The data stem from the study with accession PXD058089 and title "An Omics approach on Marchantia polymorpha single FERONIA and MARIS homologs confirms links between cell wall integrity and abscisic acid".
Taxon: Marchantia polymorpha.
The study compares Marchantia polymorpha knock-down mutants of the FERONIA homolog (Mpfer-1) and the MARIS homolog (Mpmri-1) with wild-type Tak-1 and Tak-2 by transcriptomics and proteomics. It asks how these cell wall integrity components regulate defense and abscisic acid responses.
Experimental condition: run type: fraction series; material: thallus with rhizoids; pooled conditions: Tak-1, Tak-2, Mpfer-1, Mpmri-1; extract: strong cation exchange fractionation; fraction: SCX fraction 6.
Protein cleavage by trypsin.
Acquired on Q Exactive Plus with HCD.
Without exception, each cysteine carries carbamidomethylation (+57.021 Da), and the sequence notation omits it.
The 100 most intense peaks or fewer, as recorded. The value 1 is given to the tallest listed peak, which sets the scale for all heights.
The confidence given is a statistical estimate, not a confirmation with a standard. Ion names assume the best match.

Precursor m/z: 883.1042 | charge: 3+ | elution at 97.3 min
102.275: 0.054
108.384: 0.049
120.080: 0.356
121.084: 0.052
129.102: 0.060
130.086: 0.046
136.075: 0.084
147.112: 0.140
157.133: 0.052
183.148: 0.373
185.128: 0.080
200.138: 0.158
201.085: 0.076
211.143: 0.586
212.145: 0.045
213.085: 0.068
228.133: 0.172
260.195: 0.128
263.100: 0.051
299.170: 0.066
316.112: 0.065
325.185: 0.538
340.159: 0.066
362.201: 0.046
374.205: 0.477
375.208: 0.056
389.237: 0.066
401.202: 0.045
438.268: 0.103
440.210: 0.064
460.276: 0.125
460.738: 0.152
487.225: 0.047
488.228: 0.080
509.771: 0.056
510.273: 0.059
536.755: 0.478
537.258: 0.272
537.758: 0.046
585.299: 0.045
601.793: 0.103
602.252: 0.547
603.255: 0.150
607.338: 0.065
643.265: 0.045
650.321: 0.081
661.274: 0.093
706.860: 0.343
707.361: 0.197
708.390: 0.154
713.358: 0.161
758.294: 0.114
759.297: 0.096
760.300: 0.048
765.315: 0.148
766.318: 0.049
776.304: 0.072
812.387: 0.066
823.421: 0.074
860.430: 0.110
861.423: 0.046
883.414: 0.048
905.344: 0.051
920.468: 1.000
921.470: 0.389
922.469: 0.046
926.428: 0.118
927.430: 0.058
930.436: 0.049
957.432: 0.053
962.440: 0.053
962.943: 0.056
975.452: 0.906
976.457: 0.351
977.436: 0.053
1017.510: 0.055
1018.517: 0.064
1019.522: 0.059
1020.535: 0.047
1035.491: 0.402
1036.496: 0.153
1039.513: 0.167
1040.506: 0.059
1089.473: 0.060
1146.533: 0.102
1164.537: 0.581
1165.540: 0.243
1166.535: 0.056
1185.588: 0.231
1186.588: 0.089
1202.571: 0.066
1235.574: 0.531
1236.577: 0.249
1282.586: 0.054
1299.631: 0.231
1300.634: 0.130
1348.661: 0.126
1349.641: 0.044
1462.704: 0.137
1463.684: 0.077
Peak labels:
| m/z | ion |
|---|---|
| 147.112 | y1 |
| 260.195 | y2 |
| 389.237 | y3 |
| 460.276 | y4 |
| 607.338 | y5 |
| 708.390 | y6 |
| 823.421 | y7 |
| 920.468 | y8 |
| 460.738 | y8^2 |
| 1035.491 | y9 |
| 1164.537 | y10 |
| 1235.574 | y11 |
| 1348.661 | y12 |
| 1462.704 | y13 |
| 211.143 | b2 |
| 374.205 | b3 |
| 585.299 | b6 |
| 713.358 | b7 |
| 860.430 | b8 |
| 975.452 | b9 |
| 1185.588 | b11 |
| 1299.631 | b12 |
| 129.102 | y1-18 |
| 130.086 | y1-17 |
| 1146.533 | y10-18 |
| 510.273 | b5-18 |
| 183.148 | a2 |
| 157.133 | internal LA-28 |
| 185.128 | internal LA |
| 200.138 | internal LN-28 |
| 201.085 | internal AE |
| 213.085 | internal DP |
| 228.133 | internal LN |
| 263.100 | internal FD |
| 299.170 | internal NLA |
| 316.112 | internal AED |
| 325.185 | internal PLN |
| 340.159 | internal PGGQ |
| 438.268 | internal PLNL |
| 440.210 | internal DPLN |
| 487.225 | internal PGGQF |
| 602.252 | internal PGGQFD |
| 120.080 | F immonium |
| 136.075 | Y immonium |
| 121.084 | F immonium M+1 |
| 212.145 | b2 M+1 |
| 375.208 | b3 M+1 |
| 603.255 | internal PGGQFD M+1 |
| 921.470 | y8 M+1 |
| 922.469 | y8 M+2 |
| 976.457 | b9 M+1 |
| 1036.496 | y9 M+1 |
| 1165.540 | y10 M+1 |
| 1166.535 | y10 M+2 |
| 1186.588 | b11 M+1 |
| 1236.577 | y11 M+1 |
| 1300.634 | b12 M+1 |
Candidates:
* PIYPGGQFDPLNLAEDPDTFAELK	confident, 99%
Calculated monoisotopic mass: 2646.2853 Da | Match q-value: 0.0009 | Observed mass: 2646.291 Da | Order not shown by the fragments: P1-I2, P4-G6, P10-L11